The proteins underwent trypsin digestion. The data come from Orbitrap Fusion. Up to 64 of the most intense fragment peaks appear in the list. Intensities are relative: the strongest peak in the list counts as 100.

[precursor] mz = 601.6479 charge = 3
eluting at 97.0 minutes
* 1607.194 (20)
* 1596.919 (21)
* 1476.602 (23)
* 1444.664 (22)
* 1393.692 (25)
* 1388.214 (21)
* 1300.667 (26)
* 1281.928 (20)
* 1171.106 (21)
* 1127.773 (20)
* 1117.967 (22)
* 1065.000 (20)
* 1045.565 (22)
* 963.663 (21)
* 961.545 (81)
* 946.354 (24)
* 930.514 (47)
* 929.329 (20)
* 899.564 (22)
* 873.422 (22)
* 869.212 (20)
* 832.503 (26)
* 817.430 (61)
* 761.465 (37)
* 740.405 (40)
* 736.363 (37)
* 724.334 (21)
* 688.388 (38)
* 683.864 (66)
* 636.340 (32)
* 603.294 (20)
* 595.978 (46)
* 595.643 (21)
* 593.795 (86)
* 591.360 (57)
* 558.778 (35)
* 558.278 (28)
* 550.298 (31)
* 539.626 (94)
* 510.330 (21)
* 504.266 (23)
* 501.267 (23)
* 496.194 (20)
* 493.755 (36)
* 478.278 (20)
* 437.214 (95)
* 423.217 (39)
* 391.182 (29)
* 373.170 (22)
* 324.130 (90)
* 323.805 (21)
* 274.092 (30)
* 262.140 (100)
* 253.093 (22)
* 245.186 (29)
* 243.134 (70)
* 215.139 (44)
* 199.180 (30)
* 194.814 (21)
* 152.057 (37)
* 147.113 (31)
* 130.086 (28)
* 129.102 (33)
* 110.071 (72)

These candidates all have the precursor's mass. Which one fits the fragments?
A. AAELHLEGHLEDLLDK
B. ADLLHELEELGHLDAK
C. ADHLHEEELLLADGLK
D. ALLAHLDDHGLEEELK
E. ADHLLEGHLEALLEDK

E; ADHLLEGHLEALLEDK. Matched fragment ions of the b and y series: 2 for A, 2 for B, 6 for C, 3 for D and 17 for E.

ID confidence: 0.99
Matched peaks: y2 = 262.140; b4 = 437.214; y14^3 = 539.626; b3 = 324.130; b11^2 = 593.795; imm. H = 110.071; LE internal = 243.134; y12^2 = 683.864; y7 = 817.430; y8 = 930.514; LE-CO internal = 215.139; y13^2 = 740.405; y6 = 688.388; b7 = 736.363; b9^2 = 493.755; b10^2 isotope = 558.778; y1-H2O = 129.102; b5 = 550.298; y1 = 147.113; y3 = 391.182; b10^2 = 558.278; y1-NH3 = 130.086; y4 = 504.266; y3-H2O = 373.170; b8 = 873.422; DH internal = 253.093; precursor-H2O^3 = 595.643